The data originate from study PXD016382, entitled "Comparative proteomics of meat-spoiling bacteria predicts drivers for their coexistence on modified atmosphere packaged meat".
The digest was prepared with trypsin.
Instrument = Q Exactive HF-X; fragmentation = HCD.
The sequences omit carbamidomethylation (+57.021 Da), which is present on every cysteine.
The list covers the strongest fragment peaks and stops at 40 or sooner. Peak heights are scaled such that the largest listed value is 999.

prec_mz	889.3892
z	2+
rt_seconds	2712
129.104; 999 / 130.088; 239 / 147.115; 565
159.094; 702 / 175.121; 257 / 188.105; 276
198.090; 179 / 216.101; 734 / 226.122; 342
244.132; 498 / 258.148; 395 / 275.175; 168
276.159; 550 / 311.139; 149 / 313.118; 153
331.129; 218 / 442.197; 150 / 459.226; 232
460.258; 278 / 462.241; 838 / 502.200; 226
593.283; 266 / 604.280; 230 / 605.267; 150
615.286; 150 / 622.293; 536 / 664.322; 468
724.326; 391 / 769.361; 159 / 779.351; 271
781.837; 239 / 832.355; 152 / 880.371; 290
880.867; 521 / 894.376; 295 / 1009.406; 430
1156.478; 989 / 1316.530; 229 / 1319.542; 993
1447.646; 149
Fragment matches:
y(1)	147.115
y(2)	276.159
y(3)	462.241
y(4)	593.283
y(5)	664.322
y(6)	779.351
y(7)	894.376
y(8)	1009.406
y(9)	1156.478
y(10)	1319.542
y(11)	1447.646
y(11)(2+)	724.326
y(12)(2+)	781.837
y(13)(2+)	832.355
b(2)	216.101
b(3)	331.129
b(4)	459.226
b(5)	622.293
b(6)	769.361
b(11)	1316.530
y(1)-18	129.104
y(1)-17	130.088
y(2)-18	258.148
b(2)-18	198.090
b(3)-18	313.118
b(4)-17	442.197
b(5)-18	604.280
b(5)-17	605.267
a(2)	188.105
parent-18(2+)	880.371
parent-17(2+)	880.867
internal-DK	244.132
immonium W	159.094
Top hit: NTDKYFDDDAMWEK
Confidence: 99%
Mods: none
Molecular formula: C78H108N18O28S
Monoisotopic mass: 1776.7301 Da
Precursor error: +19.0 ppm
Share of listed intensity explained: 90%
Cleavages seen: 13 of 13